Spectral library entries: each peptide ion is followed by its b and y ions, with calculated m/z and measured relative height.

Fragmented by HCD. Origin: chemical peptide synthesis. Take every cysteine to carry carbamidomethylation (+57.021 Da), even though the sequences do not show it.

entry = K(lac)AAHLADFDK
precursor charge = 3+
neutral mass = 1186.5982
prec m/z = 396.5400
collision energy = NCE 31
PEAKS
MZ=147.113 rel=1000 id=y1, MZ=240.632 rel=231 id=b4++, MZ=272.160 rel=223 id=b2, MZ=297.174 rel=112 id=b5++, MZ=332.692 rel=133 id=b6++
MZ=343.198 rel=166 id=b3, MZ=354.682 rel=18 id=y6++, MZ=390.206 rel=216 id=b7++, MZ=409.208 rel=305 id=y3, MZ=423.211 rel=344 id=y7++
MZ=458.730 rel=147 id=y8++, MZ=480.257 rel=458 id=b4, MZ=494.248 rel=283 id=y9++, MZ=521.254 rel=5 id=b9++, MZ=524.235 rel=167 id=y4
MZ=593.341 rel=86 id=b5, MZ=595.272 rel=472 id=y5, MZ=664.378 rel=70 id=b6, MZ=708.356 rel=162 id=y6, MZ=779.405 rel=141 id=b7
MZ=845.415 rel=51 id=y7, MZ=926.473 rel=38 id=b8
//

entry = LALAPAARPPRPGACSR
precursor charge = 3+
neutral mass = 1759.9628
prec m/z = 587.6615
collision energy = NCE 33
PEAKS
MZ=175.119 rel=382 id=y1, MZ=185.128 rel=717 id=b2, MZ=298.213 rel=584 id=b3, MZ=369.250 rel=78 id=b4, MZ=499.253 rel=237 id=y9++
MZ=557.846 rel=111 id=b11++, MZ=647.293 rel=232 id=y6, MZ=648.341 rel=38 id=y12++, MZ=696.867 rel=1000 id=y13++, MZ=732.386 rel=301 id=y14++
MZ=764.478 rel=56 id=b8, MZ=788.928 rel=306 id=y15++, MZ=824.447 rel=142 id=y16++
//

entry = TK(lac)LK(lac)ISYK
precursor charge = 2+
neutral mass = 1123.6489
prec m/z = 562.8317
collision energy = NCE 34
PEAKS
MZ=147.113 rel=458 id=y1, MZ=302.171 rel=469 id=b2, MZ=310.176 rel=154 id=y2, MZ=397.208 rel=435 id=y3, MZ=415.255 rel=143 id=b3
MZ=510.292 rel=328 id=y4, MZ=512.308 rel=65 id=y7++, MZ=615.371 rel=75 id=b4, MZ=710.408 rel=396 id=y5, MZ=823.492 rel=1000 id=y6
MZ=1023.608 rel=123 id=y7
//

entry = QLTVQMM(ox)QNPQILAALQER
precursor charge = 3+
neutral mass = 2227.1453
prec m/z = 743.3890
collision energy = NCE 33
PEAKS
MZ=175.119 rel=219 id=y1, MZ=242.150 rel=174 id=b2, MZ=304.162 rel=59 id=y2, MZ=343.198 rel=66 id=b3, MZ=344.193 rel=15 id=y6++
MZ=432.220 rel=102 id=y3, MZ=442.266 rel=62 id=b4, MZ=545.304 rel=198 id=y4, MZ=569.833 rel=80 id=y10++, MZ=570.325 rel=101 id=b5
MZ=616.341 rel=399 id=y5, MZ=687.378 rel=703 id=y6, MZ=701.365 rel=60 id=b6, MZ=764.401 rel=23 id=y13++, MZ=800.462 rel=1000 id=y7
MZ=848.400 rel=33 id=b7, MZ=913.547 rel=586 id=y8, MZ=976.459 rel=34 id=b8, MZ=1041.605 rel=129 id=y9, MZ=1090.502 rel=127 id=b9
MZ=1138.658 rel=532 id=y10, MZ=1252.701 rel=48 id=y11, MZ=1315.613 rel=25 id=b11, MZ=1380.759 rel=14 id=y12
//

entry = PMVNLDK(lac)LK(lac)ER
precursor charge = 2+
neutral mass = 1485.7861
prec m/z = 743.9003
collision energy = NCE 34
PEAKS
MZ=175.119 rel=471 id=y1, MZ=229.101 rel=909 id=b2, MZ=304.162 rel=104 id=y2, MZ=328.169 rel=259 id=b3, MZ=442.212 rel=167 id=b4
MZ=504.278 rel=162 id=y3, MZ=555.296 rel=74 id=b5, MZ=617.362 rel=184 id=y4, MZ=670.323 rel=61 id=b6, MZ=817.478 rel=474 id=y5
MZ=932.505 rel=723 id=y6, MZ=1045.589 rel=400 id=y7, MZ=1159.632 rel=1000 id=y8, MZ=1258.700 rel=951 id=y9, MZ=1389.741 rel=325 id=y10
//

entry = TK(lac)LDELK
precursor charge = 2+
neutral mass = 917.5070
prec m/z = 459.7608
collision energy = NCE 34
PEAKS
MZ=147.113 rel=466 id=y1, MZ=260.197 rel=469 id=y2, MZ=302.171 rel=452 id=b2, MZ=330.166 rel=56 id=b5++, MZ=389.239 rel=170 id=y3
MZ=409.237 rel=83 id=y6++, MZ=415.255 rel=149 id=b3, MZ=504.266 rel=341 id=y4, MZ=530.282 rel=109 id=b4, MZ=617.350 rel=1000 id=y5
MZ=659.325 rel=21 id=b5, MZ=817.467 rel=296 id=y6
//

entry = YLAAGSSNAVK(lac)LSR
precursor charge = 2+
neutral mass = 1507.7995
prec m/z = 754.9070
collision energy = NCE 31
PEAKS
MZ=175.119 rel=210 id=y1, MZ=262.151 rel=198 id=y2, MZ=277.155 rel=1000 id=b2, MZ=348.192 rel=527 id=b3, MZ=375.235 rel=130 id=y3
MZ=419.229 rel=53 id=b4, MZ=430.253 rel=8 id=y7++, MZ=473.769 rel=14 id=y8++, MZ=476.250 rel=26 id=b5, MZ=517.285 rel=25 id=y9++
MZ=545.796 rel=17 id=y10++, MZ=563.282 rel=20 id=b6, MZ=575.351 rel=264 id=y4, MZ=581.315 rel=26 id=y11++, MZ=616.833 rel=27 id=y12++
MZ=624.335 rel=19 id=b12++, MZ=673.375 rel=66 id=y13++, MZ=674.420 rel=206 id=y5, MZ=745.457 rel=153 id=y6, MZ=764.357 rel=29 id=b8
MZ=835.394 rel=4 id=b9, MZ=859.500 rel=164 id=y7, MZ=934.463 rel=6 id=b10, MZ=946.532 rel=275 id=y8, MZ=1033.564 rel=254 id=y9
MZ=1090.585 rel=755 id=y10, MZ=1161.622 rel=509 id=y11, MZ=1232.659 rel=663 id=y12, MZ=1247.663 rel=8 id=b12, MZ=1334.695 rel=9 id=b13
MZ=1345.743 rel=8 id=y13
//